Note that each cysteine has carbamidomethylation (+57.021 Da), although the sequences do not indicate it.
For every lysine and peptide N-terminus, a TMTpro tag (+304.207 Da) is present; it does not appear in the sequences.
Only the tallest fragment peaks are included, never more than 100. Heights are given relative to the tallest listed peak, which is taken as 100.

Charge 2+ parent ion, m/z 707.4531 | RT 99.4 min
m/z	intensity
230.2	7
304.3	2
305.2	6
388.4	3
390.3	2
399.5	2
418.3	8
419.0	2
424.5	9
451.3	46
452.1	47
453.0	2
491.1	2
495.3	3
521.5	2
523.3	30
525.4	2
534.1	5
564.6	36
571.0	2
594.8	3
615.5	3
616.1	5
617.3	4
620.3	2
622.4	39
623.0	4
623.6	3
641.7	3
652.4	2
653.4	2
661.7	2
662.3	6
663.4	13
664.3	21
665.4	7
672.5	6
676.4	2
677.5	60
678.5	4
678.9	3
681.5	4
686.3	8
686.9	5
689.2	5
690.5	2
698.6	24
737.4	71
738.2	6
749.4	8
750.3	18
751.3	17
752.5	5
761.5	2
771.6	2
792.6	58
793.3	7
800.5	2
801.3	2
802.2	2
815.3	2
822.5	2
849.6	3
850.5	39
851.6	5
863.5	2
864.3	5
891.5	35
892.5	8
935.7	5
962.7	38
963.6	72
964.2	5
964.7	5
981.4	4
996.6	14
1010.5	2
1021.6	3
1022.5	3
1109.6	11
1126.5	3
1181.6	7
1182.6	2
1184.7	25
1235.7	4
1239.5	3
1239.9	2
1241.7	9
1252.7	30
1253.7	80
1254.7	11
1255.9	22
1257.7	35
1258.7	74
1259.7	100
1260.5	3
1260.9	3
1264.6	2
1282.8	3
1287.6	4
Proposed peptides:
#1 FAVDIIK, probability 99%
Calculated mass: 1412.8888 Da; Error: +2.0 ppm; Share of listed intensity explained: 47%; Protein's organism: Mus musculus; Peptide ends: one end was not made by the enzyme
Matched peaks:
* 424.5 = a1
* 451.3 = y1
* 452.1 = b1
* 453.0 = b1 isotope
* 495.3 = a2
* 523.3 = b2
* 564.6 = y2
* 622.4 = b3
* 677.5 = y3
* 678.5 = y3 isotope
* 698.6 = precursor-H2O 2+
* 737.4 = b4
* 738.2 = b4 isotope
* 792.6 = y4
* 850.5 = b5
* 851.6 = b5 isotope
* 891.5 = y5
* 892.5 = y5 isotope
* 962.7 = y6
* 963.6 = b6

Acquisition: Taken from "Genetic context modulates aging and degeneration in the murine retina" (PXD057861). Origin (species): Mus musculus. Sample details: material: retina; mixed conditions: nine mouse strains at 4, 12 and 18 months, both sexes, plus pooled carrier channel. Protein digestion was performed with trypsin. The spectra come from Orbitrap Eclipse, and fragmentation was by CID. Fragment masses are of low resolution, good to about 0.5 m/z.